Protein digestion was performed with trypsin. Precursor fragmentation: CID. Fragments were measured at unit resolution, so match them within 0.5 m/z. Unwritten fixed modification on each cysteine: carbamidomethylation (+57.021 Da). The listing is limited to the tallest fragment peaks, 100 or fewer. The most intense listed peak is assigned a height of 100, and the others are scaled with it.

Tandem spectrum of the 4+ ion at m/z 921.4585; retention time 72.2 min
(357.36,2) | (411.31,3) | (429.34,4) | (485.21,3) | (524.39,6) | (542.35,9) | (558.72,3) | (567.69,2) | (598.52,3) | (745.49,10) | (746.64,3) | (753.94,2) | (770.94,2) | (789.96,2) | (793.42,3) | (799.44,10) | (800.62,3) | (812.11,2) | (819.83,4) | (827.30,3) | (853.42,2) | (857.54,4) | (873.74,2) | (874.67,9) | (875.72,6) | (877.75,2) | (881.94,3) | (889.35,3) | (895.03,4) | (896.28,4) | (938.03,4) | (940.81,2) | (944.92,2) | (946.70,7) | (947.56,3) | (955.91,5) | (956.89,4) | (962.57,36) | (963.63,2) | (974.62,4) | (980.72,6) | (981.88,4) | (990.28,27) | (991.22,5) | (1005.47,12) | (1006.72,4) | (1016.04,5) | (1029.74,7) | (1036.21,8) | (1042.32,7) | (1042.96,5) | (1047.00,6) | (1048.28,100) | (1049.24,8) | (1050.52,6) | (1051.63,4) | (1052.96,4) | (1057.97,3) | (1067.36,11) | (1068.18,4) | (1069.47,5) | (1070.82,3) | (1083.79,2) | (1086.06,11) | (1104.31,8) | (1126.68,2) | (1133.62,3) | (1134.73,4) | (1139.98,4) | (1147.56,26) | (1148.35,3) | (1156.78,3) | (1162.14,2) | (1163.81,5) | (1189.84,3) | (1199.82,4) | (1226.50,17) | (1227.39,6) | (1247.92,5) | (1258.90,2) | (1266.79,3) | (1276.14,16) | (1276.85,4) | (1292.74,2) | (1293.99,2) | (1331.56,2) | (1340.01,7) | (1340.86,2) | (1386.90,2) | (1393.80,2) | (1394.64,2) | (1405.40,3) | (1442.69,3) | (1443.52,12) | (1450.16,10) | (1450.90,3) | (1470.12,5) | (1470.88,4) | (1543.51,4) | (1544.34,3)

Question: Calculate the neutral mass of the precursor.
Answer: M = (m/z − 1.00728) × 4 = 3681.805 Da.

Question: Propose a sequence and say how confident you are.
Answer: LSVEIPCPPPVSEADLSTDEKGEVQMEFIQLPK
Probability correct: 90%
Could also be: LSVEIPCPPPVSEADSSIDEKAEVQMEFIQLPK 5%
Another sequence also explains some of the peaks.

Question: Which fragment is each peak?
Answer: {"y3": 357.36, "y5": 598.52, "y6": 745.49, "y7": 874.67, "y8": 1005.47, "y9": 1133.62, "y17++": 990.28, "y26+++": 962.57, "y28+++": 1048.28, "b4": 429.34, "b5": 542.35, "b7": 799.44, "b23++": 1226.50, "y7-NH3": 857.54, "b5-H2O": 524.39, "y6 13C": 746.64, "b7 13C": 800.62, "y7 13C": 875.72}

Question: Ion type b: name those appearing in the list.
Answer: b4, b5, b7 and b23.

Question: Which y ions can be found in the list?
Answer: y3, y5, y6, y7, y8, y9, y17, y26 and y28.

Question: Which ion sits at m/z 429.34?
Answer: The peak at m/z 429.34 is the ion b4, which here means the first 4 residues (LSVE), charge 1+.

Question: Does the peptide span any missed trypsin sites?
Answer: Yes; the enzyme missed 1, after K21.